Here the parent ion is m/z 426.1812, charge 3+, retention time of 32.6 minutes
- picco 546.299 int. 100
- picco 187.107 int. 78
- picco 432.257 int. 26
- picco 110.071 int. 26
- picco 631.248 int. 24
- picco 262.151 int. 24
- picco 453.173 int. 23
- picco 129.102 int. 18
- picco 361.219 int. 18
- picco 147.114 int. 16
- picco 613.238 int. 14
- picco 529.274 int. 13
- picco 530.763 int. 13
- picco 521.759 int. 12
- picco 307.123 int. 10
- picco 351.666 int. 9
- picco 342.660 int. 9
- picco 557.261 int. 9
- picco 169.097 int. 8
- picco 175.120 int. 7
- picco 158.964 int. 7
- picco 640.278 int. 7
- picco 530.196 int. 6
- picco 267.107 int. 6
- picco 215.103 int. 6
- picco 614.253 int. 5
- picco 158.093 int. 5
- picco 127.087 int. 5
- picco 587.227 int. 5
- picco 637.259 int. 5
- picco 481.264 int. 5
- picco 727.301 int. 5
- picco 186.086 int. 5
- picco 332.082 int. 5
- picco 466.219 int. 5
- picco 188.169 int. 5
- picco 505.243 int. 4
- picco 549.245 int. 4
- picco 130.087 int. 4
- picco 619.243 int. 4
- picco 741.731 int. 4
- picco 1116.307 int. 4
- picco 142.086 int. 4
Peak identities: 147.11 [y1 +K], 640.28 [y5], 727.30 [y6 +S], 267.11 [b2 +HE], 453.17 [b4 +EG], 637.26 [b6 +PS], 129.10 [y1-H2O], 130.09 [y1-NH3], 505.24 [y4-CH4SO], 619.24 [b6-H2O], 110.07 [imm. H]
Best match: HEEGPSAM[+15.9949]M[+15.9949]QK (confident)
Modified residues: oxidation on M8 and oxidation on M9
Explained intensity: 21%
Bonds covered: 5 of 10
Neutral mass: 1275.522 Da
Residues whose order the peaks leave open: H1-E2, E3-G4, A7-Q10
Probable co-eluting peptide: TGHSM[+15.9949]TVNAVSR [z=3] - 175.12 [y1], 262.15 [y2], 361.22 [y3], 432.26 [y4], 546.30 [y5], 631.25 [b6]

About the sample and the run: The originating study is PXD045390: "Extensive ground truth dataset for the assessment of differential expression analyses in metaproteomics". Protease: trypsin. Measured on Orbitrap Exploris 480 (HCD).